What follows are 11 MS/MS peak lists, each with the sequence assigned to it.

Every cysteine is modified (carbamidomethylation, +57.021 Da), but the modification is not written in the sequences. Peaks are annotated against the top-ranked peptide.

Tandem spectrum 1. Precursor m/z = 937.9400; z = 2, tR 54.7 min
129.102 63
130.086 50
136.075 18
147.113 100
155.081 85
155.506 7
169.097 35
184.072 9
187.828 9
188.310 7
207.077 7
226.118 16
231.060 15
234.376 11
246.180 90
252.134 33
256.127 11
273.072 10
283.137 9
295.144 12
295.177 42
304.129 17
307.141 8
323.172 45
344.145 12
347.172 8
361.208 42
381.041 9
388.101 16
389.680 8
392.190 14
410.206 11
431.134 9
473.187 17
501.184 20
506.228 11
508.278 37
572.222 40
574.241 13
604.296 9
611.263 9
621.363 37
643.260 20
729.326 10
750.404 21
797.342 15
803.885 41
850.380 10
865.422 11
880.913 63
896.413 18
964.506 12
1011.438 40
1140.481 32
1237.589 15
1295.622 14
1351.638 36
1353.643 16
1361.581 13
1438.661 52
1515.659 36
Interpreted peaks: 147.113 is y_1+ | 246.180 is y_2+ | 361.208 is y_3+ | 508.278 is y_4+ | 621.363 is y_5+ | 750.404 is y_6+ | 865.422 is y_7+ | 964.506 is y_8+ | 1237.589 is y_11+ | 1351.638 is y_13+ | 1438.661 is y_14+ | 803.885 is y_16++ | 880.913 is y_18++ | 129.102 is y_1-H2O+ | 130.086 is y_1-NH3+ | 506.228 is b_6-H2O+ | 155.081 is internal PG | 169.097 is internal PA | 226.118 is internal GPA | 252.134 is internal PGP | 256.127 is internal PAS | 323.172 is internal PGPA | 344.145 is internal EVD | 410.206 is internal PGPAS | 473.187 is internal EVDE
Best hit: [Carbamyl]-APGPASGGSGEVDELFDVK - confident
Taxon: Homo sapiens

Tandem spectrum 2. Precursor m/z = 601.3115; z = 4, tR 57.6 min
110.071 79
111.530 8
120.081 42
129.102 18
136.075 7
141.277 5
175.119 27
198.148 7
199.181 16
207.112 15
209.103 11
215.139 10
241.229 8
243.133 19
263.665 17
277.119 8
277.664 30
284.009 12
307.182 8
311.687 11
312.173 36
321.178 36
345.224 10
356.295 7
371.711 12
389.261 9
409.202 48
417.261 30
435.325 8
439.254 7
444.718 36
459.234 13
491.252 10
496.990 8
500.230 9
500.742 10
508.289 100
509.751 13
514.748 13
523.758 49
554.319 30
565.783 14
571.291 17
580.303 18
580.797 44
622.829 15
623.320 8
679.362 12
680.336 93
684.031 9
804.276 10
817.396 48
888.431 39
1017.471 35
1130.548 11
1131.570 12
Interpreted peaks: 175.119 is y_1+ | 345.224 is y_3+ | 508.289 is y_4+ | 623.320 is y_5+ | 680.336 is y_6+ | 817.396 is y_7+ | 409.202 is y_7++ | 888.431 is y_8+ | 444.718 is y_8++ | 1017.471 is y_9+ | 1130.548 is y_10+ | 565.783 is y_10++ | 417.261 is b_3+ | 554.319 is b_4+ | 277.664 is b_4++ | 321.178 is b_5++ | 459.234 is b_7++ | 523.758 is b_8++ | 580.303 is b_9++ | 500.230 is y_9-H2O++ | 312.173 is b_5-H2O++ | 514.748 is b_8-H2O++ | 571.291 is b_9-H2O++ | 389.261 is a_3+ | 209.103 is internal AH | 215.139 is internal EL-CO | 243.133 is internal EL | 277.119 is internal FE | 110.071 is immonium H | 120.081 is immonium F | 136.075 is immonium Y
Best hit: RLFHSFEELLLEAHGDYGLR - confident
Taxon: Homo sapiens

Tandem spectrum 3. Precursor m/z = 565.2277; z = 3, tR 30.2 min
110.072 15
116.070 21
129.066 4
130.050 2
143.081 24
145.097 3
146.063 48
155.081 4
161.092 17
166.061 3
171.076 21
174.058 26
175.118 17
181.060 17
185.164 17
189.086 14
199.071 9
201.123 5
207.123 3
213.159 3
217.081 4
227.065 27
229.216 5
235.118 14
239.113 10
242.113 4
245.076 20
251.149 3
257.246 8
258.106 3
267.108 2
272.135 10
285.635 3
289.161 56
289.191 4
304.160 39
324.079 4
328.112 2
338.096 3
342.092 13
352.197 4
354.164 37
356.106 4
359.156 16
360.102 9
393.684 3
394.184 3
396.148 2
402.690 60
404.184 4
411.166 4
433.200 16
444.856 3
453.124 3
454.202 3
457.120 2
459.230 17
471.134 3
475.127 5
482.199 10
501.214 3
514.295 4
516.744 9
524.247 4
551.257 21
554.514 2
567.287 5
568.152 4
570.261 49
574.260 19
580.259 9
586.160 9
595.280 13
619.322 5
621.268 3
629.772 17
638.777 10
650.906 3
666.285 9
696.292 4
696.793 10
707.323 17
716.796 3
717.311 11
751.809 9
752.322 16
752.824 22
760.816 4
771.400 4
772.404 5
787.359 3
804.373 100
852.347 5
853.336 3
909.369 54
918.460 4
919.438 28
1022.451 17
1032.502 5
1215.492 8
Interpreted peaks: 175.118 is y_1+ | 304.160 is y_2+ | 433.200 is y_3+ | 570.261 is y_4+ | 285.635 is y_4++ | 707.323 is y_5+ | 354.164 is y_5++ | 804.373 is y_6+ | 402.690 is y_6++ | 459.230 is y_7++ | 516.744 is y_8++ | 574.260 is y_9++ | 638.777 is y_10++ | 696.292 is y_11++ | 760.816 is y_12++ | 174.058 is b_1+ | 393.684 is y_6-H2O++ | 629.772 is y_10-H2O++ | 751.809 is y_12-H2O++ | 146.063 is a_1+ | 207.123 is internal PH-CO | 217.081 is internal ED-CO | 227.065 is internal ED-H2O | 235.118 is internal PH | 239.113 is internal HE-CO | 245.076 is internal ED | 267.108 is internal HE | 342.092 is internal DED-H2O | 360.102 is internal DED | 396.148 is internal HEE | 475.127 is internal DEDD | 110.072 is immonium H
Best hit: [Acetyl]-MEDEDDLPHHEER - confident
Taxon: Homo sapiens

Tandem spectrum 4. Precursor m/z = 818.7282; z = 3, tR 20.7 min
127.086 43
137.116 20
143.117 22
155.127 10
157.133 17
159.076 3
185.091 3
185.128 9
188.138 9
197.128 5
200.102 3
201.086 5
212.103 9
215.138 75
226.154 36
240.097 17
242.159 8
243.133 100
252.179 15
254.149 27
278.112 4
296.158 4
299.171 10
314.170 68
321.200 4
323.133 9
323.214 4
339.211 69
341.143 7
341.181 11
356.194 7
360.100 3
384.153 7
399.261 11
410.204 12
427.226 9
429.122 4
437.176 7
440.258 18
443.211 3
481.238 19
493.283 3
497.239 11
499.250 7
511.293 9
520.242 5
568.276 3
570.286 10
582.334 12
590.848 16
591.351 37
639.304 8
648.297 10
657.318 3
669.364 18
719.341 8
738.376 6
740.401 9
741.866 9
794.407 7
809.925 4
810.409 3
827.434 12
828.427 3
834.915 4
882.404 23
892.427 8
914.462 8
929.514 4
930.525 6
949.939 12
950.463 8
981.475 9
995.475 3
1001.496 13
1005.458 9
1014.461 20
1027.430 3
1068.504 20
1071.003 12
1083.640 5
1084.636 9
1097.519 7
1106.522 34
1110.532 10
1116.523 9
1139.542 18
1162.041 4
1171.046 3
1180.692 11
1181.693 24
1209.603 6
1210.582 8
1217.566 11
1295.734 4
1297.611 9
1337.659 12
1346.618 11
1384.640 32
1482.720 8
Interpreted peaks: 520.242 is y_6+ | 648.297 is y_8+ | 719.341 is y_9+ | 882.404 is y_10+ | 981.475 is y_11+ | 1068.504 is y_12+ | 1139.542 is y_13+ | 1210.582 is y_14+ | 1297.611 is y_15+ | 1384.640 is y_16+ | 1097.519 is y_24-H2O++ | 323.133 is b_3-NH3+
Best hit: [Carbamyl]-QAPSYGARPVSSAASVYAGAGGSGSR - fairly confident
Taxon: Homo sapiens

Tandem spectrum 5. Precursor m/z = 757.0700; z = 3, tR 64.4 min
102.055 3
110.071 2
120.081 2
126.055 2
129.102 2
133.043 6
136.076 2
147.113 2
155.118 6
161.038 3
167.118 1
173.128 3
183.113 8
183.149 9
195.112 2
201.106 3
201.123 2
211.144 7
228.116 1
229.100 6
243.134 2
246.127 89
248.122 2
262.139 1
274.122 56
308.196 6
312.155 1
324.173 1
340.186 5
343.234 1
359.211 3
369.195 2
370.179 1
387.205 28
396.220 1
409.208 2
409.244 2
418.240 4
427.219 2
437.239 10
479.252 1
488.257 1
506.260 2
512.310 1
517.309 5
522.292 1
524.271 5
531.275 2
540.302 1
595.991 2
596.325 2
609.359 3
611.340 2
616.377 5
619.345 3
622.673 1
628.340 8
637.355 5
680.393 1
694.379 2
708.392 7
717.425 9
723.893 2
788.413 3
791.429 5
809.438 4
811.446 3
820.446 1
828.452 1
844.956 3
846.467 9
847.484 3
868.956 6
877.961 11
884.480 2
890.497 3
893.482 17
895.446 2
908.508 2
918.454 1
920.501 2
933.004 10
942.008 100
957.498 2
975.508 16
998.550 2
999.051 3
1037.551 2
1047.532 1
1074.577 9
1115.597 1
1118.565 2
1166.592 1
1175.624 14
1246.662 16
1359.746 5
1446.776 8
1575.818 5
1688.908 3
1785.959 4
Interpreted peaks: 147.113 is y_1+ | 262.139 is y_2+ | 418.240 is y_3+ | 517.309 is y_4+ | 616.377 is y_5+ | 717.425 is y_6+ | 359.211 is y_6++ | 846.467 is y_7+ | 975.508 is y_8+ | 488.257 is y_8++ | 1074.577 is y_9+ | 1175.624 is y_10+ | 1246.662 is y_11+ | 1359.746 is y_12+ | 1446.776 is y_13+ | 723.893 is y_13++ | 1575.818 is y_14+ | 788.413 is y_14++ | 1688.908 is y_15+ | 844.956 is y_15++ | 1785.959 is y_16+ | 893.482 is y_16++ | 942.008 is y_17++ | 628.340 is y_17+++ | 998.550 is y_18++ | 274.122 is b_2+ | 387.205 is b_3+ | 129.102 is y_1-H2O+ | 828.452 is y_7-H2O+ | 957.498 is y_8-H2O+ | 479.252 is y_8-H2O++ | 884.480 is y_16-H2O++ | 933.004 is y_17-H2O++ | 369.195 is b_3-H2O+ | 133.043 is a_1+ | 246.127 is a_2+ | 167.118 is internal PP-CO | 173.128 is internal SL-CO | 183.113 is internal SL-H2O | 183.149 is internal LP-CO | 195.112 is internal PP | 201.123 is internal SL | 211.144 is internal LP | 243.134 is internal LE | 308.196 is internal LPP | 340.186 is internal PLE | 427.219 is internal PLES | 437.239 is internal PPLE | 524.271 is internal PPLES | 540.302 is internal PLESL | 611.340 is internal PLESLA | 637.355 is internal PPLESL | 102.055 is immonium E | 999.051 is y_18++ isotope
Best hit: CLLPPLESLATVEETVVRDK - fairly confident
Taxon: Homo sapiens

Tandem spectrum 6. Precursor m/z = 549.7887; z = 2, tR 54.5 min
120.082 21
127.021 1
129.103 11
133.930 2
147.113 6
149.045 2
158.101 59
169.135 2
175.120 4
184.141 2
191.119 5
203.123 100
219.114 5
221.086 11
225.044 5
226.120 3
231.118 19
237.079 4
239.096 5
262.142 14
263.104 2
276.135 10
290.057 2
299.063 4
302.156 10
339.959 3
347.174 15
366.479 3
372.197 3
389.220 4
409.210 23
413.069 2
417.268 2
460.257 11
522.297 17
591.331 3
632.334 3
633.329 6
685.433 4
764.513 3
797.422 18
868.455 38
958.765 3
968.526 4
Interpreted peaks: 147.113 is y_1+ | 262.142 is y_2+ | 409.210 is y_3+ | 522.297 is y_4+ | 797.422 is y_6+ | 868.455 is y_7+ | 231.118 is b_2+ | 302.156 is b_3+ | 129.103 is y_1-H2O+ | 632.334 is y_5-H2O+ | 633.329 is y_5-NH3+ | 203.123 is a_2+ | 191.119 is internal AF-CO | 219.114 is internal AF | 263.104 is internal FD | 276.135 is internal FQ | 347.174 is internal AFQ | 389.220 is internal FQL | 460.257 is internal AFQL | 120.082 is immonium F
Best hit: MVAFQLFDK - confident
Taxon: Homo sapiens

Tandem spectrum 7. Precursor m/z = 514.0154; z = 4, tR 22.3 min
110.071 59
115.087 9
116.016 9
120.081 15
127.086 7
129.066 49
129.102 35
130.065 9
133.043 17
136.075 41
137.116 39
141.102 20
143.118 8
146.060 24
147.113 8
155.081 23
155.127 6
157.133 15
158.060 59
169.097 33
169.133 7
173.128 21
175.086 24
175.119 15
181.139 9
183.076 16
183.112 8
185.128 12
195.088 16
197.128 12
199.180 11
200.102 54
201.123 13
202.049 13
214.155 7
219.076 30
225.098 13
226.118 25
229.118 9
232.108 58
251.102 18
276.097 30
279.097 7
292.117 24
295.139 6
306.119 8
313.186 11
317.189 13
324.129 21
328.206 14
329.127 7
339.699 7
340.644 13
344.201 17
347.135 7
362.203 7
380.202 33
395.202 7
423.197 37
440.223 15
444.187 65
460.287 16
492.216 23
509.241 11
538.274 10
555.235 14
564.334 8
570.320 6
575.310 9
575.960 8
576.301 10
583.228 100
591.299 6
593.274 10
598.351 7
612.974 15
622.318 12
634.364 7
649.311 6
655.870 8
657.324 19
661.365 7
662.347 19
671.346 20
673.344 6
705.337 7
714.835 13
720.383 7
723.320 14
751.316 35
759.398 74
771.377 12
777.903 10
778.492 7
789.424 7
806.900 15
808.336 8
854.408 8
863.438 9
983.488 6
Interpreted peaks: 175.119 is y_1+ | 460.287 is y_4+ | 575.310 is y_5+ | 662.347 is y_6+ | 759.398 is y_7+ | 380.202 is y_7++ | 983.488 is y_9+ | 593.274 is y_11++ | 657.324 is y_12++ | 714.835 is y_13++ | 771.377 is y_14++ | 806.900 is y_15++ | 538.274 is y_15+++ | 863.438 is y_16++ | 575.960 is y_16+++ | 129.066 is b_2+ | 200.102 is b_3+ | 440.223 is y_8-NH3++ | 313.186 is internal AQL | 110.071 is immonium H
Best hit: GAAQLALDKSDSHPSDALTR - confident
Taxon: Homo sapiens

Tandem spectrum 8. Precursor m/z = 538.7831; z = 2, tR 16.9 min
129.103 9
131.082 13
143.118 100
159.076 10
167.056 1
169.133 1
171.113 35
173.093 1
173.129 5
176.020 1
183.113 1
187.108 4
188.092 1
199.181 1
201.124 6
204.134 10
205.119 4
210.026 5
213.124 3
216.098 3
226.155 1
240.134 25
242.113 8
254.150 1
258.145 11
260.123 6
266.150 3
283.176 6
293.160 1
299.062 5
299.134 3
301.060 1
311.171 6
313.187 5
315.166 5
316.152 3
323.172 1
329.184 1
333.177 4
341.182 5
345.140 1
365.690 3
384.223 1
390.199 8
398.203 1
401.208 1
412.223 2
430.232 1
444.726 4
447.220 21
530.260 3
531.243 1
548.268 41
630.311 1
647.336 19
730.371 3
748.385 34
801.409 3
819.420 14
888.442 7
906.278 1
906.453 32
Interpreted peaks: 204.134 is y_2+ | 333.177 is y_3+ | 390.199 is y_4+ | 447.220 is y_5+ | 548.268 is y_6+ | 647.336 is y_7+ | 748.385 is y_8+ | 819.420 is y_9+ | 906.453 is y_10+ | 171.113 is b_2+ | 258.145 is b_3+ | 329.184 is b_4+ | 430.232 is b_5+ | 187.108 is y_2-NH3+ | 316.152 is y_3-NH3+ | 531.243 is y_6-NH3+ | 630.311 is y_7-NH3+ | 315.166 is y_7-H2O++ | 730.371 is y_8-H2O+ | 365.690 is y_8-H2O++ | 801.409 is y_9-H2O+ | 401.208 is y_9-H2O++ | 888.442 is y_10-H2O+ | 444.726 is y_10-H2O++ | 240.134 is b_3-H2O+ | 311.171 is b_4-H2O+ | 412.223 is b_5-H2O+ | 143.118 is a_2+ | 131.082 is internal SA-CO | 159.076 is internal SA | 173.093 is internal AT | 173.129 is internal LS-CO | 183.113 is internal LS-H2O | 201.124 is internal LS | 216.098 is internal TGG | 242.113 is internal SAT-H2O | 260.123 is internal SAT | 345.140 is internal TGGQ[Deamidated]
Best hit: GLSATVTGGQ[Deamidated]KG - confident
Taxon: Homo sapiens

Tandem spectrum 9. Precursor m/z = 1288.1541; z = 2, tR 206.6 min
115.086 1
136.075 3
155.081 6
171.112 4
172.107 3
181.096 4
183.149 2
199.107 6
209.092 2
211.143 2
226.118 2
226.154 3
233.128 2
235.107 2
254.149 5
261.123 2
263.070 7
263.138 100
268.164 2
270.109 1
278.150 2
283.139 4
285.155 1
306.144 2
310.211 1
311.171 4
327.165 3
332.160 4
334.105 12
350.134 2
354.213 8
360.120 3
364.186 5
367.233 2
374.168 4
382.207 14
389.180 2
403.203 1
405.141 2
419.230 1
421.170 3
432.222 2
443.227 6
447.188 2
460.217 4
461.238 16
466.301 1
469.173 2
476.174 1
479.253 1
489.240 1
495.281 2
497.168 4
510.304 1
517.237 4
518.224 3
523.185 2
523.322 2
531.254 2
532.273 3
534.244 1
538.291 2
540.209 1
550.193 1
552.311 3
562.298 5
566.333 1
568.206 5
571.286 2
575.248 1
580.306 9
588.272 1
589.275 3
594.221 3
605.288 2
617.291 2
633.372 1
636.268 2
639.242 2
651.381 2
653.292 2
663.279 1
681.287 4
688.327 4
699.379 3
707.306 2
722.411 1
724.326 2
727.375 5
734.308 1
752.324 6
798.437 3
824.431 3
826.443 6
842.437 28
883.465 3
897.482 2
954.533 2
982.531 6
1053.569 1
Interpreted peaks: 263.138 is y_2+ | 364.186 is y_3+ | 461.238 is y_4+ | 532.273 is y_5+ | 842.437 is y_9+ | 263.070 is b_2+ | 334.105 is b_3+ | 497.168 is b_4+ | 568.206 is b_5+ | 681.287 is b_6+ | 752.324 is b_7+ | 443.227 is y_4-H2O+ | 571.286 is y_6-H2O+ | 727.375 is y_8-H2O+ | 824.431 is y_9-H2O+ | 270.109 is b_3-CH4SO+ | 550.193 is b_5-H2O+ | 617.291 is b_6-CH4SO+ | 663.279 is b_6-H2O+ | 688.327 is b_7-CH4SO+ | 734.308 is b_7-H2O+ | 469.173 is a_4+ | 540.209 is a_5+ | 653.292 is a_6+ | 724.326 is a_7+ | 155.081 is internal GP | 171.112 is internal PT-CO | 181.096 is internal PT-H2O | 183.149 is internal PL-CO | 199.107 is internal PT | 211.143 is internal PL | 226.118 is internal AGP | 233.128 is internal PY-CO | 235.107 is internal AY | 254.149 is internal GVP | 261.123 is internal PY | 268.164 is internal GPL | 283.139 is internal GAGP | 285.155 is internal GVGA | 306.144 is internal AYA | 310.211 is internal PLV | 311.171 is internal GVPG | 327.165 is internal GAPT | 332.160 is internal APY | 350.134 is internal DAY | 367.233 is internal GPLV | 382.207 is internal PGVGA | 389.180 is internal PYAG | 419.230 is internal AYAL | 421.170 is internal DAYA | 460.217 is internal PYAGA | 466.301 is internal PLVGV | 517.237 is internal PYAGAG | 136.075 is immonium Y
Best hit: M[Oxidation]DAYALAPYAGAGPLVGVPGVGAPTPF - fairly confident
Taxon: Homo sapiens

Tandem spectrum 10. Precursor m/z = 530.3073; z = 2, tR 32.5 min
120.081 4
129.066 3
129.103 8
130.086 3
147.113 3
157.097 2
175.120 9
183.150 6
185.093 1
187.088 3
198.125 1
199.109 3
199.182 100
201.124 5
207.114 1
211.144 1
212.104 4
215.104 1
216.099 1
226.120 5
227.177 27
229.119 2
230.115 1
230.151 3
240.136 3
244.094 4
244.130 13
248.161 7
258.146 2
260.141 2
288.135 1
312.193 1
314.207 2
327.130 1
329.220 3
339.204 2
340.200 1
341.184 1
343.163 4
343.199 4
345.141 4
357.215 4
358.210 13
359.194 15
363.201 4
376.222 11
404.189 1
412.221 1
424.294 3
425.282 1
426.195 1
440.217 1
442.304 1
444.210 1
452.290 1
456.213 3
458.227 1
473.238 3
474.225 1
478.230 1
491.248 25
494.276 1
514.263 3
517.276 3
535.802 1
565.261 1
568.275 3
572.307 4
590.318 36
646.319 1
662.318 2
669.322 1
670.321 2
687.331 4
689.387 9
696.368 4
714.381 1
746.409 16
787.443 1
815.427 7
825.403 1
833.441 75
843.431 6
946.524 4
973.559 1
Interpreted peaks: 147.113 is y_1+ | 248.161 is y_2+ | 376.222 is y_3+ | 491.248 is y_4+ | 590.318 is y_5+ | 689.387 is y_6+ | 746.409 is y_7+ | 833.441 is y_8+ | 946.524 is y_9+ | 227.177 is b_2+ | 314.207 is b_3+ | 129.103 is y_1-H2O+ | 130.086 is y_1-NH3+ | 230.151 is y_2-H2O+ | 358.210 is y_3-H2O+ | 359.194 is y_3-NH3+ | 473.238 is y_4-H2O+ | 474.225 is y_4-NH3+ | 572.307 is y_5-H2O+ | 815.427 is y_8-H2O+ | 452.290 is b_5-H2O+ | 199.182 is a_2+ | 157.097 is internal GV | 201.124 is internal LS | 212.104 is internal QT-H2O | 215.104 is internal VD | 216.099 is internal DQ-CO | 226.120 is internal SGV-H2O | 230.115 is internal QT | 240.136 is internal LSG-H2O | 244.094 is internal DQ | 244.130 is internal SGV | 258.146 is internal LSG | 327.130 is internal DQT-H2O | 343.163 is internal VDQ | 343.199 is internal SGVV | 345.141 is internal DQT | 357.215 is internal LSGV | 444.210 is internal VDQT
Best hit: LLSGVVDQTK - confident
Taxon: Homo sapiens

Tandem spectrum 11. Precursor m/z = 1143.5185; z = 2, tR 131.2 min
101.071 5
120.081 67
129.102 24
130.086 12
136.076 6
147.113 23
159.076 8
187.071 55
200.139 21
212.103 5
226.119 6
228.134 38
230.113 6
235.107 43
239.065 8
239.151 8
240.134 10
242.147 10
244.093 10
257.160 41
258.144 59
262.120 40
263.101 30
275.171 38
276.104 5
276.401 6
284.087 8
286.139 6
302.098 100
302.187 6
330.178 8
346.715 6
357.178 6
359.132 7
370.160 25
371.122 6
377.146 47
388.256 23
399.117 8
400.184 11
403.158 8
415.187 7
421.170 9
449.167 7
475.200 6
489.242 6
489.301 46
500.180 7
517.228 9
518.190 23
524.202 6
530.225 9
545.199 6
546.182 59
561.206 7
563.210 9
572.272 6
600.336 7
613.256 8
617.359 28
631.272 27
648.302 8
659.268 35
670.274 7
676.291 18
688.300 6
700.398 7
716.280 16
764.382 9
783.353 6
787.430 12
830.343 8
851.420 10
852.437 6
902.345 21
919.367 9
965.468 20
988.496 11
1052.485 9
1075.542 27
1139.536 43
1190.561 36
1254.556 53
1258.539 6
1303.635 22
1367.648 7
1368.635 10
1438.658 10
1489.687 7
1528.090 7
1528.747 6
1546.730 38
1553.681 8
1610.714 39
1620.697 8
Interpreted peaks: 147.113 is y_1+ | 275.171 is y_2+ | 388.256 is y_3+ | 489.301 is y_4+ | 617.359 is y_5+ | 764.382 is y_6+ | 851.420 is y_7+ | 965.468 is y_8+ | 1052.485 is y_9+ | 1139.536 is y_10+ | 1254.556 is y_11+ | 1367.648 is y_12+ | 1438.658 is y_13+ | 1553.681 is y_14+ | 1610.714 is y_15+ | 187.071 is b_2+ | 302.098 is b_3+ | 449.167 is b_4+ | 563.210 is b_5+ | 676.291 is b_6+ | 919.367 is b_9+ | 129.102 is y_1-H2O+ | 130.086 is y_1-NH3+ | 257.160 is y_2-H2O+ | 258.144 is y_2-NH3+ | 600.336 is y_5-NH3+ | 700.398 is y_6-CH4SO+ | 787.430 is y_7-CH4SO+ | 988.496 is y_9-CH4SO+ | 1190.561 is y_11-CH4SO+ | 1303.635 is y_12-CH4SO+ | 1546.730 is y_15-CH4SO+ | 284.087 is b_3-H2O+ | 545.199 is b_5-H2O+ | 546.182 is b_5-NH3+ | 659.268 is b_6-NH3+ | 716.280 is b_7-NH3+ | 830.343 is b_8-H2O+ | 902.345 is b_9-NH3+ | 159.076 is a_2+ | 421.170 is a_4+ | 200.139 is internal NL-CO | 212.103 is internal QT-H2O | 228.134 is internal NL | 230.113 is internal QT | 235.107 is internal DF-CO | 242.147 is internal IQ | 244.093 is internal GDA | 262.120 is internal FN | 263.101 is internal DF | 286.139 is internal LGD | 357.178 is internal LGDA | 377.146 is internal DFN | 400.184 is internal NLGD | 101.071 is immonium Q | 120.081 is immonium F
Best hit: GEDFNLGDALDSSNSM[Oxidation]QTIQK - confident
Taxon: Homo sapiens

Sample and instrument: Taxonomy: Homo sapiens. Spectra were acquired by HCD fragmentation.